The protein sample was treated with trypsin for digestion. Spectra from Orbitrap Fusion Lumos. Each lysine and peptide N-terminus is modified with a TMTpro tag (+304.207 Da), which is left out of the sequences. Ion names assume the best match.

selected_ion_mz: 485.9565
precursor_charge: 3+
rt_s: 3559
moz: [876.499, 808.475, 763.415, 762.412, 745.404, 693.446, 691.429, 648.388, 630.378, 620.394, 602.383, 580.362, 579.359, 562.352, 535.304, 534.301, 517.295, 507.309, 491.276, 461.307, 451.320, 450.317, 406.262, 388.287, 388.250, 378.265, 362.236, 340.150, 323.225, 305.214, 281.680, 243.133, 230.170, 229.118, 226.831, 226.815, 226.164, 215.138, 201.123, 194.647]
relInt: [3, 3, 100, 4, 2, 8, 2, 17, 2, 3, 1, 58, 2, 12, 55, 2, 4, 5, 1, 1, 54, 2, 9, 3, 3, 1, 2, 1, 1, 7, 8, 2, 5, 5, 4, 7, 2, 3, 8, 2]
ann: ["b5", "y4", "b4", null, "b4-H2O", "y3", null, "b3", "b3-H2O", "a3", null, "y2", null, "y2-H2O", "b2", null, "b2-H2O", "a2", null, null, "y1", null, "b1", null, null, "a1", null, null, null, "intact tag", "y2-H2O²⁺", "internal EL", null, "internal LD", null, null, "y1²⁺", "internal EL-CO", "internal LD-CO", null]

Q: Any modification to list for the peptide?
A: Negative.

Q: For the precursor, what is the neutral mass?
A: Taking the proton mass 1.00728 off the m/z and then multiplying by 3 gives 1454.848 Da.

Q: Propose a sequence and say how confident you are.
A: TELDIEK [very strong]

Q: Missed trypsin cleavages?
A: Zero missed sites.

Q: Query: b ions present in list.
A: b1, b2, b3, b4 and b5.